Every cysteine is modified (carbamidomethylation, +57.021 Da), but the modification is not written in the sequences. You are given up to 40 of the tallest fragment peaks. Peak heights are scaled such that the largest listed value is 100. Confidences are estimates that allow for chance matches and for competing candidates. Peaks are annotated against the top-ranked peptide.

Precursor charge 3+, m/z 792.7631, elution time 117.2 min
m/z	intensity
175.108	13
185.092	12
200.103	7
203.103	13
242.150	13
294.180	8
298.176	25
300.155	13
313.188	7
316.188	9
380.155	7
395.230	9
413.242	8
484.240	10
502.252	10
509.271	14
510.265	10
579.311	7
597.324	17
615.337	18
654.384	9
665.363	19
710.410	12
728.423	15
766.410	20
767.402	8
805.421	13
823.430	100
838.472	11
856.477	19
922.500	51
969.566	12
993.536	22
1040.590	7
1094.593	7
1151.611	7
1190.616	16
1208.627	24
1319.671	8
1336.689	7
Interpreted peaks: 294.180: y2 +FK | 395.230: y3 +T | 509.271: y4 +N | 665.363: y6 +GV | 766.410: y7 +T | 823.430: y8 +G | 922.500: y9 +V | 993.536: y10 +A | 1094.593: y11 +T | 1151.611: y12 +G | 1208.627: y13 +G | 1336.689: y14 +Q | 203.103: b2 +TT | 316.188: b3 +L | 502.252: b5 +AD | 615.337: b6 +L | 728.423: b7 +L | 856.477: b8 +Q | 969.566: b9 +L | 1040.590: b10 +A | 805.421: y8-H2O | 1190.616: y13-H2O | 1319.671: y14-NH3 | 185.092: b2-H2O | 298.176: b3-H2O | 484.240: b5-H2O | 597.324: b6-H2O | 710.410: b7-H2O | 838.472: b8-H2O | 175.108: a2 | 200.103: int(AQ) | 242.150: int(LQ) | 300.155: int(LAD) | 313.188: int(QLA) | 413.242: int(LADL)
Top hit: TTLADLLQLAQGGTAVGTGVNTFK
Probability correct: 99%
Molecular formula: C104H174N28O35
Bonds covered: 19 of 23

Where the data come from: The sample was sourced from Methylocystis hydrogenophila. Recorded for this sample: strain: SC2; material: cells. Digestion protease: trypsin. Instrument used: Q Exactive.